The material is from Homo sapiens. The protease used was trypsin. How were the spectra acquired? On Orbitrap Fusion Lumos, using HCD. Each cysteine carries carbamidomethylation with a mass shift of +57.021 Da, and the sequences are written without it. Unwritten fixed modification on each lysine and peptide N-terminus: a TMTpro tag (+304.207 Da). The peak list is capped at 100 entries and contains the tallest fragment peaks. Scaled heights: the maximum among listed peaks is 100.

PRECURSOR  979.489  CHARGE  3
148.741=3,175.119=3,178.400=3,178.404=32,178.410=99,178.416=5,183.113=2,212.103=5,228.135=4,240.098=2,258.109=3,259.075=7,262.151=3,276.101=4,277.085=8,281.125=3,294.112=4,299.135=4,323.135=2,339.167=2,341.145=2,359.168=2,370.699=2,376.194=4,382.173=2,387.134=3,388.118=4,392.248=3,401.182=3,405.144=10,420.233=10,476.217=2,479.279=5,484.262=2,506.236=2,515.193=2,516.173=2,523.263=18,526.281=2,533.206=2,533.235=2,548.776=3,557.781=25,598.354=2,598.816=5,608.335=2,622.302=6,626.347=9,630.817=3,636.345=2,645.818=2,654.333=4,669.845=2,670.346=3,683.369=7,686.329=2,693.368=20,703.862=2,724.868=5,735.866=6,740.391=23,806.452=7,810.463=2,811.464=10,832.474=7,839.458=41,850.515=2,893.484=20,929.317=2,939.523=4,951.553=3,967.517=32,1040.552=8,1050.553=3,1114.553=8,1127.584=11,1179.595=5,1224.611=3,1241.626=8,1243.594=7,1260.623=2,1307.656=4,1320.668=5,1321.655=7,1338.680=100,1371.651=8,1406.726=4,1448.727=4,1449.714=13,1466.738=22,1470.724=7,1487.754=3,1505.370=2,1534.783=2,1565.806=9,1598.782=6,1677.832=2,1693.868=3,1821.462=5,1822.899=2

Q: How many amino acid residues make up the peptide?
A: Residue count: 24.

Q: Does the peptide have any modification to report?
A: Yes. To be listed: oxidation on M8.

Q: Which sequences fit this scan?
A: SSFGGVQM(+15.99)EQVQPNSFSLGIFNSR (confidence 99%)

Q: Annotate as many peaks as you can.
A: 175.119: y1, 262.151: y2, 376.194: y3, 523.263: y4, 636.345: y5, 693.368: y6, 806.452: y7, 893.484: y8, 1040.552: y9, 1127.584: y10, 1241.626: y11, 1338.680: y12, 669.845: y12(2+), 1466.738: y13, 1565.806: y14, 1693.868: y15, 1822.899: y16, 392.248: b1, 479.279: b2, 626.347: b3, 683.369: b4, 740.391: b5, 839.458: b6, 967.517: b7, 1114.553: b8, 1243.594: b9, 1371.651: b10, 1470.724: b11, 1598.782: b12, 359.168: y3-17, 506.236: y4-17, 1224.611: y11-17, 1320.668: y12-18, 1321.655: y12-17, 1448.727: y13-18, 1449.714: y13-17, 724.868: y13-18(2+), 608.335: b3-18, 1050.553: b8-64, 1179.595: b9-64, 1307.656: b10-64, 1406.726: b11-64, 1534.783: b12-64, 1677.832: b13-18, 598.354: a3, 811.464: a6, 939.523: a7, 212.103: int PN, 228.135: int VQ, 240.098: int EQ-18, 258.109: int EQ, 259.075: int M(+15.99)E-18, 276.101: int QM(+15.99), 277.085: int M(+15.99)E, 281.125: int PNS-18, 299.135: int PNS, 387.134: int QM(+15.99)E-18, 405.144: int QM(+15.99)E, 533.206: int QM(+15.99)EQ, 533.235: int PNSFS, 670.346: y12(2+) isotope

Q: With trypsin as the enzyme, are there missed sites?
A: It has none.

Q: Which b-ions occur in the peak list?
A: b1, b2, b3, b4, b5, b6, b7, b8, b9, b10, b11 and b12.

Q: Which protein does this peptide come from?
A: Immunoglobulin superfamily member 3 (IGSF3, O75054), residues 479 to 502.